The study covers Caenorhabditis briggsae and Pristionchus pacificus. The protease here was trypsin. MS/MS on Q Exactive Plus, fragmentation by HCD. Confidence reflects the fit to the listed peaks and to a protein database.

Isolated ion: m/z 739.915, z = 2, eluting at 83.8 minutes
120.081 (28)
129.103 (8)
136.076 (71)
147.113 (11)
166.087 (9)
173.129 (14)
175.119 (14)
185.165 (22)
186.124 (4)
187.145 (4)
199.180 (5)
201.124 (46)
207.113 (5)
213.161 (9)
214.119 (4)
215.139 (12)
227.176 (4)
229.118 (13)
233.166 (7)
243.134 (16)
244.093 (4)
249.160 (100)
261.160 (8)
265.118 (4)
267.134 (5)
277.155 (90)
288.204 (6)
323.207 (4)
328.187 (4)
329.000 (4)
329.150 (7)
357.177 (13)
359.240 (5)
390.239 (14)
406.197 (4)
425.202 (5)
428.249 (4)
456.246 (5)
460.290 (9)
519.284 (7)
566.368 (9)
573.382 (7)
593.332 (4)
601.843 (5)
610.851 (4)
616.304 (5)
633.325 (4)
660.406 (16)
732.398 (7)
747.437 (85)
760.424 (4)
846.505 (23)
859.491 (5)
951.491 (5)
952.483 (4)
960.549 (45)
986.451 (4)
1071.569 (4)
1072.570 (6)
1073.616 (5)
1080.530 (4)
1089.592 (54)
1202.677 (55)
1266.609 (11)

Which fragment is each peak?
136.08,imm. Y
173.13,internal SL-CO
175.12,y1
186.12,internal NV-CO
187.15,internal LT-CO
199.18,internal II-CO
201.12,internal SL
214.12,internal NV
215.14,internal LT
227.18,internal II
243.13,internal IE
244.09,internal EN
249.16,a2
277.16,b2
288.20,y2
357.18,internal IEN
359.24,y3
390.24,b3
456.25,internal IENV
460.29,y4
519.28,b4
593.33,y11-NH3^2+
601.84,y11^2+
616.30,b5-NH3
633.33,b5
660.41,y6
732.40,b6
747.44,y7
846.51,y8
960.55,y9
1072.57,y10-NH3
1089.59,y10
1202.68,y11

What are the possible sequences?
{"YIIENVSSLTALR": "99%"}
Looks chimeric with: IVDAEWNILYDK/2 at m/z 739.88, with y1 147.11, b2 213.16, b3 328.19, y3 425.20, y7 951.49, y10 1266.61